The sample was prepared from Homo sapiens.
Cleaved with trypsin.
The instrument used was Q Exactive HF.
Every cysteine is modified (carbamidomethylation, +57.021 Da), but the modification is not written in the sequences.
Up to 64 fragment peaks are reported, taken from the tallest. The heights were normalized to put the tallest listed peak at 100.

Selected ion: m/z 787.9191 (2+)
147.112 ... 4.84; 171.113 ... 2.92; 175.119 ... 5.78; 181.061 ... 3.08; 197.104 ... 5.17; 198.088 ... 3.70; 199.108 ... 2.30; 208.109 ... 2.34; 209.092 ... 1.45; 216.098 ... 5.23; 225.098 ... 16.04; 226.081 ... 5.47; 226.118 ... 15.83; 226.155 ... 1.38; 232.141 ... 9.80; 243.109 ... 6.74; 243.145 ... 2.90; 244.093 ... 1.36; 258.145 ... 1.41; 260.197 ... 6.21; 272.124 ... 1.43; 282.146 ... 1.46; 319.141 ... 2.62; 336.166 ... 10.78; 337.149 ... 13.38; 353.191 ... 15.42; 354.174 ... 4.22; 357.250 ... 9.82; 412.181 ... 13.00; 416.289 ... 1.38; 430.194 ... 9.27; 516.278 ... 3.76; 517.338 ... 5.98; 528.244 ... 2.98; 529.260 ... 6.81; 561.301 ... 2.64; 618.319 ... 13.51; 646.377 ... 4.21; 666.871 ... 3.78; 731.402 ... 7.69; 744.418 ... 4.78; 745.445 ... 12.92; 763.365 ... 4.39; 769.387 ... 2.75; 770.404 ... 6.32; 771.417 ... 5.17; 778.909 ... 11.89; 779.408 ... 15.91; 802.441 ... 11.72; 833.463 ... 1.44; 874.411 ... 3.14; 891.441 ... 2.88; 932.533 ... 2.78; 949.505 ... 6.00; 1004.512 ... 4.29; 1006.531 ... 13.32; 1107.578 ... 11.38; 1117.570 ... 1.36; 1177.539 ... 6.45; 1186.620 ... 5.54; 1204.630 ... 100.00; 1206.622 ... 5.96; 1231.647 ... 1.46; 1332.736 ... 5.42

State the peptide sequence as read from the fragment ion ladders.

Precursor m/z 787.9191 at 2+ works out to 1573.824 Da neutral mass.

For the y series, read from the C-terminus and start from water plus a proton (19.018):
y1 175.119: +156.101 = R
y2 232.141: +57.022 = G
y? 561.301: +329.160 = a stretch that the mass alone does not identify
y? 618.319: +57.018 = G
y? 731.402: +113.083 = L/I
y? 802.441: +71.039 = A
y? 949.505: +147.064 = F
y? 1006.531: +57.026 = G
y? 1107.578: +101.047 = T
y? 1204.630: +97.052 = P
y? 1332.736: +128.106 = K
Between the last y ion and the whole peptide (MH+): 242.09 = a gap that may be N + Q (this step gives no order)

Partial sequence: <242.09>KPTGFALG<329.160>GR. Read L as L or I.

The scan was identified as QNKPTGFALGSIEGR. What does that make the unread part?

242.09 Da is QN, whose residues add up to 242.102.
329.160 Da is SIE, whose residues add up to 329.159.
Calculated mass 1573.821 Da; observed 1573.824 Da.

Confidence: confident
Matched peaks: y(1)+ at 175.119, y(2)+ at 232.141, y(5)+ at 561.301, y(6)+ at 618.319, y(7)+ at 731.402, y(8)+ at 802.441, y(9)+ at 949.505, y(10)+ at 1006.531, y(11)+ at 1107.578, y(12)+ at 1204.630, y(13)+ at 1332.736, y(13)++ at 666.871, b(2)+ at 243.109, y(12)-H2O+ at 1186.620, b(2)-H2O+ at 225.098, b(2)-NH3+ at 226.081, b(3)-H2O+ at 353.191, b(3)-NH3+ at 354.174, precursor-H2O++ at 778.909, precursor-NH3++ at 779.408, int(LG) at 171.113, int(PT) at 199.108, int(KP) at 226.155, int(NK) at 243.145, int(LGS) at 258.145